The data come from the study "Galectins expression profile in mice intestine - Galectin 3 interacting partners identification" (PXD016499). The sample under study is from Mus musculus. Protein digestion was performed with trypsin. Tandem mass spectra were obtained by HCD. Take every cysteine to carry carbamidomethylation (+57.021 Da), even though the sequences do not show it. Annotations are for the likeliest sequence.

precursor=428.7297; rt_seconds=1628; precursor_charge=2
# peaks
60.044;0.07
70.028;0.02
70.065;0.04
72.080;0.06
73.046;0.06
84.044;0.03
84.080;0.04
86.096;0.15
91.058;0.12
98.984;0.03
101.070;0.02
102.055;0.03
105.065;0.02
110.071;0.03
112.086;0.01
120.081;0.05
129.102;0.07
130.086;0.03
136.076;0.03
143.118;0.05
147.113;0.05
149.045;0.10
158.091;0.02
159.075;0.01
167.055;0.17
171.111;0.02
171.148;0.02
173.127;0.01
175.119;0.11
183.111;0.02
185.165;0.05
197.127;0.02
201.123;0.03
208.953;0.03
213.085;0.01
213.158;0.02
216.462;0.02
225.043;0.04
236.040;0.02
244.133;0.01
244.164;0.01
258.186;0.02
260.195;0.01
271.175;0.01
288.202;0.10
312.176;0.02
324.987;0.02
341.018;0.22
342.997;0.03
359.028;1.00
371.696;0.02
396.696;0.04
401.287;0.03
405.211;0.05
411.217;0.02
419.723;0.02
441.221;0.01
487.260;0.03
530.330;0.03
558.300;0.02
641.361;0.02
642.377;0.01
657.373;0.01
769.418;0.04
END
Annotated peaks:
* 129.102 = y1-H2O
* 60.044 = a1
* 72.080 = immonium V
* 147.113 = y1
* 84.080 = immonium K-NH3
* 70.065 = immonium P
* 769.418 = y7
* 84.044 = immonium Q-NH3
* 130.086 = y1-NH3
* 641.361 = y6
* 312.176 = y6-H2O 2+
* 101.070 = immonium Q
* 419.723 = precursor-H2O 2+
* 244.164 = y2
Proposed peptides: {"SQVPSNPK": "very likely, 90%"}
Modifications: none | Precursor error: -0.2 ppm | Share of listed intensity explained: 15% | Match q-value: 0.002 | From protein: Uncharacterized protein C4orf54 homolog (E0CYV9) | Residues: 1506-1513 | Measured neutral mass: 855.445 Da